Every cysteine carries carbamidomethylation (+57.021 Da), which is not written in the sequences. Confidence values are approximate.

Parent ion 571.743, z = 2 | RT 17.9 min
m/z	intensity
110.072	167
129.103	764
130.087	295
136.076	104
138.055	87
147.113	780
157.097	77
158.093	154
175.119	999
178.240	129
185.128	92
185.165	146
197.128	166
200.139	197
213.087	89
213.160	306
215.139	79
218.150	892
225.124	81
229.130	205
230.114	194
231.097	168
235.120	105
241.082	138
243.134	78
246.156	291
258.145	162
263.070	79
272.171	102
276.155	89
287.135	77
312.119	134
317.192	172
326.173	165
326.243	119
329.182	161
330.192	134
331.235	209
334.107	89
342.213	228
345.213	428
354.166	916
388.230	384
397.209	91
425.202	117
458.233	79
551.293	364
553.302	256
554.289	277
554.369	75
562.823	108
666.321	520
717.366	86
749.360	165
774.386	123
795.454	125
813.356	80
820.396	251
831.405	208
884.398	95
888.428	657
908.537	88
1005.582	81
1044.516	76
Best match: EEAM(ox)DYAAAR (near certain, 99%)
Elemental formula: C46H71N13O19S
Theoretical neutral mass: 1141.4710 Da
Backbone bonds with an ion: 8 of 9
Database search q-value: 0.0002
Order not fixed by the main ion series: none
Peak labels: 175.119 [y1+], 246.156 [y2+], 317.192 [y3+], 388.230 [y4+], 551.293 [y5+], 666.321 [y6+], 813.356 [y7+], 884.398 [y8+], 158.093 [y1-NH3+], 229.130 [y2-NH3+], 749.360 [y7-CH4SO+], 820.396 [y8-CH4SO+], 241.082 [b2-H2O+], 312.119 [b3-H2O+], 231.097 [a2+], 334.107 [int(AM(ox)D)], 136.076 [imm Y]

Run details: The specimen is from Moorella thermoacetica ATCC 39073. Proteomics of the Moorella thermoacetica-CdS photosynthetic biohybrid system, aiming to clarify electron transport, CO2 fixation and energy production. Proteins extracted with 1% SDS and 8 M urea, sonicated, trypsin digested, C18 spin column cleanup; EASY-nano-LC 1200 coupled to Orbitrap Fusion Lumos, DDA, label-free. Experimental condition: strain: ATCC 39073. The proteins underwent trypsin digestion. These are HCD spectra acquired on Orbitrap Fusion Lumos.